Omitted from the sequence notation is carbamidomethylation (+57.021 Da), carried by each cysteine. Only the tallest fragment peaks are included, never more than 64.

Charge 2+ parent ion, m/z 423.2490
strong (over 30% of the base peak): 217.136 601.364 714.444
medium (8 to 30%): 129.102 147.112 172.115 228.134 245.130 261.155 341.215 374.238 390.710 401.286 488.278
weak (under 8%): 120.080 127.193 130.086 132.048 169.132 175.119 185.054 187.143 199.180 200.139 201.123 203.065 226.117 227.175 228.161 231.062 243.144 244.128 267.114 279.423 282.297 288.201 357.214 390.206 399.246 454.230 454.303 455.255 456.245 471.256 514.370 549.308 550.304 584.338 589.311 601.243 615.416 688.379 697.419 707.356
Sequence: MLLNLNK
ID confidence: confident, 99%
Mods: none | Molecular formula: C37H68N10O10S | Precursor error: -0.7 ppm | Share of listed intensity explained: 72% | Bonds covered: 6 of 6 | Protein: 26S proteasome non-ATPase regulatory subunit 14 (rpn-11, O76577) | Measured neutral mass: 844.483 Da
Identified fragments:
m/z 129.102: y1-H2O
m/z 130.086: y1-NH3
m/z 147.112: y1
m/z 199.180: int. LL-CO
m/z 200.139: int. LN-CO
m/z 217.136: a2
m/z 227.175: int. LL
m/z 228.134: int. LN
m/z 243.144: y2-H2O
m/z 244.128: y2-NH3
m/z 245.130: b2
m/z 261.155: y2
m/z 341.215: int. LLN
m/z 357.214: y3-NH3
m/z 374.238: y3
m/z 454.303: int. LLNL
m/z 455.255: int. LNLN
m/z 471.256: y4-NH3
m/z 488.278: y4
m/z 584.338: y5-NH3
m/z 601.364: y5
m/z 697.419: y6-NH3
m/z 714.444: y6

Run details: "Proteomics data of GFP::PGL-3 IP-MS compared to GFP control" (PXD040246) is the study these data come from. The sample comes from Caenorhabditis elegans. Sample details: material: embryos; treatment: heat stress (26 °C); extract: GFP-Trap immunoprecipitation. Cleavage enzyme: trypsin. The fragmentation method was HCD, and the measurements were made on Orbitrap Exploris 480.